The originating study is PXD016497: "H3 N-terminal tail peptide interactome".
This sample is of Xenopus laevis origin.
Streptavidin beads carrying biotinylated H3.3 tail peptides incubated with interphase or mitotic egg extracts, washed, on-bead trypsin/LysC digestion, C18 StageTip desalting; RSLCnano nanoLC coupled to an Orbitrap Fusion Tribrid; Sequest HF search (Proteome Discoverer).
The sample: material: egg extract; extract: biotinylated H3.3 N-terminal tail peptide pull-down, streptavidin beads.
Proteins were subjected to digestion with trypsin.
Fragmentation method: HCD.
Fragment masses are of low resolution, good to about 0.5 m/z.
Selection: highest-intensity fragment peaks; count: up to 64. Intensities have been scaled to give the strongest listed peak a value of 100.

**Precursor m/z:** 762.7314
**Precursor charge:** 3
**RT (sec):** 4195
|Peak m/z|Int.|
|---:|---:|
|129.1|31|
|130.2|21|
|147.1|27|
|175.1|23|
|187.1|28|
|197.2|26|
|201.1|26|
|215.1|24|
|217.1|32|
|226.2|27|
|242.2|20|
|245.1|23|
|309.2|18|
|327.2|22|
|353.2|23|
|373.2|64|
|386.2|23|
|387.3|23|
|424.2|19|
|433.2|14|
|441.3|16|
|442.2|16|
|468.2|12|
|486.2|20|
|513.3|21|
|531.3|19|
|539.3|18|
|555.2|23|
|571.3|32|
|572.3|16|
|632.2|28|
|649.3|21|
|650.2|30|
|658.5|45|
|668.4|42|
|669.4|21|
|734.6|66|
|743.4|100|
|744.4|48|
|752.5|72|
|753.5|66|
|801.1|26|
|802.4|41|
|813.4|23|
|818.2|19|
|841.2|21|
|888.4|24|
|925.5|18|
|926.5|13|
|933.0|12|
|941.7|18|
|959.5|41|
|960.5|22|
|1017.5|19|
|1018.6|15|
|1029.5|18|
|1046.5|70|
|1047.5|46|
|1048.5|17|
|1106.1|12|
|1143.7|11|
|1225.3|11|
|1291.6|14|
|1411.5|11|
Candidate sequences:
#1 MLQLSLDPQTISAQQTQQQK (prob. 99%)
Modifications: none
Order not shown by the fragments: M1-L2, S5-L6, P8-I11
Assignments: 147.1 y1, 531.3 y4, 632.2 y5, 888.4 y7, 959.5 y8, 1046.5 y9, 743.4 y13^2+, 801.1 y14^2+, 245.1 b2, 373.2 b3, 187.1 b3^2+, 486.2 b4, 129.1 y1-H2O, 386.2 y3-NH3, 513.3 y4-H2O, 1029.5 y9-NH3, 571.3 y10-H2O^2+, 468.2 b4-H2O, 668.4 b6-H2O, 217.1 a2, 555.2 b5-H2O or b10-H2O^2+, 960.5 y8 iso1, 1047.5 y9 iso1